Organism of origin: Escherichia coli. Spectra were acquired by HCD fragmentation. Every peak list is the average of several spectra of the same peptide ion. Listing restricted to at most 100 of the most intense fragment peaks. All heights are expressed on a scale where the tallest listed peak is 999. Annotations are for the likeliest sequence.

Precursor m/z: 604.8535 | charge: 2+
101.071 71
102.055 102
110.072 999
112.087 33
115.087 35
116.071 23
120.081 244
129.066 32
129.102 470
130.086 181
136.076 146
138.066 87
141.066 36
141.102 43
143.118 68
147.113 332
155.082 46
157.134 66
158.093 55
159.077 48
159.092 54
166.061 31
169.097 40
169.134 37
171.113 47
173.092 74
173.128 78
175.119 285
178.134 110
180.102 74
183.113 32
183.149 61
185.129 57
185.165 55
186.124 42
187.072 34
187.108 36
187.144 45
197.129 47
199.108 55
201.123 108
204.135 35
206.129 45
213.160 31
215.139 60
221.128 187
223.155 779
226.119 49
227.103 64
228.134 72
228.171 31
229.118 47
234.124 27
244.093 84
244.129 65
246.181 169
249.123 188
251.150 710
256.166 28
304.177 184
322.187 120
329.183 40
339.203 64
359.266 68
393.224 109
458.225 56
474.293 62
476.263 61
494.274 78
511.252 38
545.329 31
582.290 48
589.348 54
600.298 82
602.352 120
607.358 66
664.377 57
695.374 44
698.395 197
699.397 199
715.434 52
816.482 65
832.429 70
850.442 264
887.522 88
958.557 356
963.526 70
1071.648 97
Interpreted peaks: {"147.113": "y1 +K", "246.181": "y2 +V", "359.266": "y3 +I", "474.293": "y4 +D", "545.329": "y5 +A", "602.352": "y6 +G", "715.434": "y7 +I", "816.482": "y8 +T", "887.522": "y9 +A", "958.557": "y10 +A", "1071.648": "y11 +L", "251.150": "b2 +HL", "322.187": "b3 +A", "393.224": "b4 +A", "494.274": "b5 +T", "607.358": "b6 +I", "664.377": "b7 +G", "850.442": "b9 +AD", "963.526": "b10 +I", "129.102": "y1-H2O", "130.086": "y1-NH3", "228.171": "y2-H2O", "476.263": "b5-H2O", "589.348": "b6-H2O", "832.429": "b9-H2O", "223.155": "a2", "101.071": "internal-GA-CO", "129.066": "internal-GA", "143.118": "internal-IG-CO", "155.082": "internal-AT-H2O", "157.134": "internal-LA-CO", "159.077": "internal-AD-CO", "171.113": "internal-IG", "173.092": "internal-AT", "185.129": "internal-LA", "185.165": "internal-IV-CO", "187.072": "internal-AD", "187.144": "internal-TI-CO", "197.129": "internal-TI-H2O", "201.123": "internal-DI-CO", "213.160": "internal-IV", "215.139": "internal-TI", "226.119": "internal-AAT-H2O", "229.118": "internal-DI", "244.093": "internal-GAD", "244.129": "internal-AAT", "256.166": "internal-LAA", "110.072": "immonium H"}
What it could be:
1) HLAATIGADIVK, secure, 99%
PTMs: none; Elemental formula: C54H93N15O16; Protein's organism: Escherichia coli